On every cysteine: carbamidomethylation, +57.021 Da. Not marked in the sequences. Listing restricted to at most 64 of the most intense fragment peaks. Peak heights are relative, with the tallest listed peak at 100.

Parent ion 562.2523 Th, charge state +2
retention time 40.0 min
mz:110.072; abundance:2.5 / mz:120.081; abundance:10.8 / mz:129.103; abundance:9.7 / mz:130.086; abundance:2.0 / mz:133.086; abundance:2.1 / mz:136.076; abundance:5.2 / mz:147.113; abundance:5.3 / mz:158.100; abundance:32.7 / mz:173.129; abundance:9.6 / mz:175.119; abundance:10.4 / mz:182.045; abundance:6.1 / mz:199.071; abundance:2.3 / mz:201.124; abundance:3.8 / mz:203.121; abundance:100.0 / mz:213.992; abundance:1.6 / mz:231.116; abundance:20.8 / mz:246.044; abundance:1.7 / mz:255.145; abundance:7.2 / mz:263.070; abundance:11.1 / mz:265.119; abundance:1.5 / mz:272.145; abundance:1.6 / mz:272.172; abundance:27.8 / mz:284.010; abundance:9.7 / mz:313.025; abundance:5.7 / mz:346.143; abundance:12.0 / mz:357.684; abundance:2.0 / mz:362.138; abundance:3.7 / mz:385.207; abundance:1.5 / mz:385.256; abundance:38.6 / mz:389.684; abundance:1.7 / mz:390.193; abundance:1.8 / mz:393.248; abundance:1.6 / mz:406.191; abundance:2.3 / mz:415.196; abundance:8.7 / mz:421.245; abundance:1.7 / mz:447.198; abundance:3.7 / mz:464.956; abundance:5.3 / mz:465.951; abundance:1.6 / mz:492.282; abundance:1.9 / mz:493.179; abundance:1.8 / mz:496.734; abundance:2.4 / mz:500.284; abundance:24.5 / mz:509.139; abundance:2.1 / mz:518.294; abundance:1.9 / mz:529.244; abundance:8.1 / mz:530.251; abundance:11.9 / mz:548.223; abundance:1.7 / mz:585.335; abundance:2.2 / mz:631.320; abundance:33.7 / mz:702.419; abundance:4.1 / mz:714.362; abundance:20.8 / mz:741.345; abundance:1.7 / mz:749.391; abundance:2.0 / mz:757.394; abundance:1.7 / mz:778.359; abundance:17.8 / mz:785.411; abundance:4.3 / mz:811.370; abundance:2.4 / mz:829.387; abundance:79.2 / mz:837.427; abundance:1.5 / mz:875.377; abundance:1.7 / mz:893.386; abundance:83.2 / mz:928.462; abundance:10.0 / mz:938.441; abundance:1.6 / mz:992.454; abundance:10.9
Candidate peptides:
  MVDM(ox)MDLPR (confident, 99%)
Modified residues: oxidation on M4; Cleavages seen: 8 of 8; Taxon: Homo sapiens; Measured neutral mass: 1122.490 Da; Residues the ladder does not order: none
Fragment matches: 175.119: y1; 272.172: y2; 385.256: y3; 500.284: y4; 631.320: y5; 778.359: y6; 389.684: y6++; 893.386: y7; 447.198: y7++; 992.454: y8; 496.734: y8++; 231.116: b2; 346.143: b3; 493.179: b4; 255.145: y2-NH3; 714.362: y6-CH4SO; 357.684: y6-CH4SO++; 829.387: y7-CH4SO; 875.377: y7-H2O; 415.196: y7-CH4SO++; 928.462: y8-CH4SO; 203.121: a2; 530.251: p-CH4SO++; 263.070: int(DM(ox)); 362.138: int(VDM(ox)); 509.139: int(DM(ox)MD)

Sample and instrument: Sampled organism(s): Homo sapiens. Digestion protease: trypsin. Fragmentation: HCD.